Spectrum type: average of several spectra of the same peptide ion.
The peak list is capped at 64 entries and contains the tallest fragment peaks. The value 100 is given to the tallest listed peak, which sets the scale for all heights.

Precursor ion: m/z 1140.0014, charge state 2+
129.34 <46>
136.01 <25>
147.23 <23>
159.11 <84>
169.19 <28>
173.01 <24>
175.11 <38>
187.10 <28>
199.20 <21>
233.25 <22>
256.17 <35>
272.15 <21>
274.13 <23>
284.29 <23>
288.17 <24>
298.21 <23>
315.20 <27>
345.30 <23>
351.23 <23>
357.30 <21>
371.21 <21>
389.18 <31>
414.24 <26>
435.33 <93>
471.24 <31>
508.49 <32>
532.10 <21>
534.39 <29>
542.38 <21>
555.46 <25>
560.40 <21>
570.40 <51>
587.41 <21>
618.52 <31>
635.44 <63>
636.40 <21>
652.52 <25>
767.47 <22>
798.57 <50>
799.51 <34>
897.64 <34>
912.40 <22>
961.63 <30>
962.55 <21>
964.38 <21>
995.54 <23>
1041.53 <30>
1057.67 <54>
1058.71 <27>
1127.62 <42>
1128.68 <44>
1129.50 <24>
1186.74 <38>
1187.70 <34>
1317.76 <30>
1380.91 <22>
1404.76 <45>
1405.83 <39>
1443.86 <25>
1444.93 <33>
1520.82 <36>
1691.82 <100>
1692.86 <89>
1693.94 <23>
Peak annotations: 175.11 [y(1)]; 288.17 [y(2)]; 435.33 [y(3)]; 534.39 [y(4)]; 635.44 [y(5)]; 798.57 [y(6)]; 897.64 [y(7)]; 1057.67 [y(8)]; 1186.74 [y(9)]; 1317.76 [y(10)]; 1404.76 [y(11)]; 1691.82 [y(14)]; 159.11 [b(2)]; 274.13 [b(3)]; 345.30 [b(4)]; 256.17 [b(3)-H2O]; 414.24 [b(5)-H2O]; 471.24 [b(6)-H2O]; 570.40 [b(7)-H2O]; 560.40 [a(7)]; 136.01 [imm(Y)]; 636.40 [y(5) iso1]; 1058.71 [y(8) iso1]; 1187.70 [y(9) iso1]; 1405.83 [y(11) iso1]; 1692.86 [y(14) iso1]
Interpretation: GTDASGVGDDSMEC(+57.02)VYTVFIR
Probability correct: 0.99
Alternatives: none
Modifications: carbamidomethylation on C14
Calculated mass: 2277.9882 Da
Share of listed intensity explained: 53%

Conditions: Sample species: Zea mays. Fragmentation type: HCD. Low-resolution MS/MS; allow 0.5 m/z on fragment masses.